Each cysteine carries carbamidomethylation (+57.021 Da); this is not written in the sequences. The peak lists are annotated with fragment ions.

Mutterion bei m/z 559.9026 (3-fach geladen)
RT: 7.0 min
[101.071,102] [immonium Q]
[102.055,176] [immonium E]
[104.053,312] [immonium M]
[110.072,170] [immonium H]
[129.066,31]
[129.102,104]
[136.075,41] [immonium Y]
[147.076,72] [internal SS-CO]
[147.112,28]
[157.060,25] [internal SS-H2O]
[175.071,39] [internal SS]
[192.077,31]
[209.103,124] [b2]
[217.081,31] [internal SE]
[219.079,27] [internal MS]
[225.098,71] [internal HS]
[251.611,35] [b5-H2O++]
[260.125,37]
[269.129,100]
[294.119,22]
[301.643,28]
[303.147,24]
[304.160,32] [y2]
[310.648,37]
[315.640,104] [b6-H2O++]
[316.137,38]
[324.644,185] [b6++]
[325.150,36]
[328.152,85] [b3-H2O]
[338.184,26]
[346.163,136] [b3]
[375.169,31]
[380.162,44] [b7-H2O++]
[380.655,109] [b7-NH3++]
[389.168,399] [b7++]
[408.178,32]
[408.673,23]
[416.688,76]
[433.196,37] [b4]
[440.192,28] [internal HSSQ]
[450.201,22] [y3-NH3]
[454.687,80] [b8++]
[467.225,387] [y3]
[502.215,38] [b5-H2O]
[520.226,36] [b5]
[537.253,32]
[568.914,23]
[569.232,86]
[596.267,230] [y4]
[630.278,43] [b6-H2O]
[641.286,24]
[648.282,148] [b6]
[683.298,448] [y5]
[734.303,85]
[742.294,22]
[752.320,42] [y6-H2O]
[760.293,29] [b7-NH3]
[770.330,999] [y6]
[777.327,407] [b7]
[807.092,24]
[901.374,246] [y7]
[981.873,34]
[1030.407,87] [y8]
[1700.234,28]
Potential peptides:
1. AHHSSQEMSSEYRE 99%
PTMs: none; Formula: C67H100N22O27S; Calculated mass: 1676.6849 Da; Precursor error: +0.6 ppm; Share of listed intensity explained: 84%; Organism: Homo sapiens; Neutral mass: 1676.686 Da; Stretches of unproven order: A1-H2, R13-E14

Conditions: The sample was prepared from Homo sapiens. Sample conditions: method: Q Exactive, LC-MS/MS. The peptide ions were fragmented by HCD.